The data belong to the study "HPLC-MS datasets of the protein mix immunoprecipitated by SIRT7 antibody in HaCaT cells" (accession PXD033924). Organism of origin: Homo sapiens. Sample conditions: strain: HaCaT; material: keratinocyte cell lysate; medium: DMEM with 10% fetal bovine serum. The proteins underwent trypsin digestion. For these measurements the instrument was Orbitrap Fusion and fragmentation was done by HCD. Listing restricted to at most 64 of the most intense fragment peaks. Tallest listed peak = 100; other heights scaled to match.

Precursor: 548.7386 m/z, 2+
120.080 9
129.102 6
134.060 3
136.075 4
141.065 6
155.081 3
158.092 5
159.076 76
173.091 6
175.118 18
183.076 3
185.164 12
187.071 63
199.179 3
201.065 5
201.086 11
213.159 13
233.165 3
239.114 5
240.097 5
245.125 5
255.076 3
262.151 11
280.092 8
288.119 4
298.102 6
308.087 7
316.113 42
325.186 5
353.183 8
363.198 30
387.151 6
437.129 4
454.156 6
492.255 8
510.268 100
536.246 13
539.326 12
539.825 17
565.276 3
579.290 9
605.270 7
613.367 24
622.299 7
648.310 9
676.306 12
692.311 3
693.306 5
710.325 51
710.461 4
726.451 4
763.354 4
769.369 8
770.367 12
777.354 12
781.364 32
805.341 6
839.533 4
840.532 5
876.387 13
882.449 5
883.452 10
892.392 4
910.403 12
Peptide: EGEDEHPQR (prob. 65%)
Measured neutral mass: 1095.463 Da
Peak assignments: y1-NH3 (158.092), a2 (159.076), y1 (175.118), b2 (187.071), a3 (288.119), b3-H2O (298.102), b3 (316.113), y6-H2O (763.354), y6 (781.364), y7-H2O (892.392), y7 (910.403)